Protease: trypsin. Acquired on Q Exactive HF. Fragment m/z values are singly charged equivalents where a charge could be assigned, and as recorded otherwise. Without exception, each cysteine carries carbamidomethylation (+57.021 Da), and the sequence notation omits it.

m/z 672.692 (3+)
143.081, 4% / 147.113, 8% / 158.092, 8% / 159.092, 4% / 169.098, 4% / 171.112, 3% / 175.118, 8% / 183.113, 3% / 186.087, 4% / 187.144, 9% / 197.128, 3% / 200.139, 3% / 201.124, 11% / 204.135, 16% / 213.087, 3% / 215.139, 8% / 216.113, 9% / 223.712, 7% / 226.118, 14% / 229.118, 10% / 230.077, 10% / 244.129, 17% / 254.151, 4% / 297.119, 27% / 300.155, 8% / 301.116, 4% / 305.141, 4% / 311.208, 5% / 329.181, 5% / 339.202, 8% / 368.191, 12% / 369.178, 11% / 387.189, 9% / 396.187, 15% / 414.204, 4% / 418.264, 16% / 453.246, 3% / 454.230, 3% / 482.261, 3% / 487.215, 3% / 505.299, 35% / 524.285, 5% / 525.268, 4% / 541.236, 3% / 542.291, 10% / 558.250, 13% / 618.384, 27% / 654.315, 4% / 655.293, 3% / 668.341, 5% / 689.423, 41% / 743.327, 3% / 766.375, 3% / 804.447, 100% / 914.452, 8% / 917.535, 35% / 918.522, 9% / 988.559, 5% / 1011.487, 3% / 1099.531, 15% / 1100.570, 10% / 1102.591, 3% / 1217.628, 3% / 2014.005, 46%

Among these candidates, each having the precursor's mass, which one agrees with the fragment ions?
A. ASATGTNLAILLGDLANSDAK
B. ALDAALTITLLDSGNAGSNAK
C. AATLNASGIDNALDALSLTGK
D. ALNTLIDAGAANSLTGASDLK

Select C (AATLNASGIDNALDALSLTGK).

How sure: 99%
Identified fragments:
804.45 → y8
689.42 → y7
917.54 → y9
505.30 → y5
618.38 → y6
244.13 → b3
418.26 → y4
204.14 → y2
1099.53 → b12
226.12 → b3-H2O
201.12 → y4-NH3²⁺
230.08 → internal DN
229.12 → internal ID
542.29 → b6
387.19 → internal DALS
187.14 → internal TL-CO
339.20 → b4-H2O
147.11 → y1
300.16 → internal ALD
914.45 → b10
158.09 → internal NA-CO
215.14 → internal TL
329.18 → internal TLN
524.29 → b6-H2O
988.56 → y10
668.34 → b8-H2O
143.08 → b2
301.12 → internal DNA
186.09 → internal NA
525.27 → b6-NH3
1217.63 → y12
197.13 → internal TL-H2O
454.23 → b5-NH3
171.11 → internal GI
1011.49 → b11-NH3
1102.59 → y11
453.25 → b5-H2O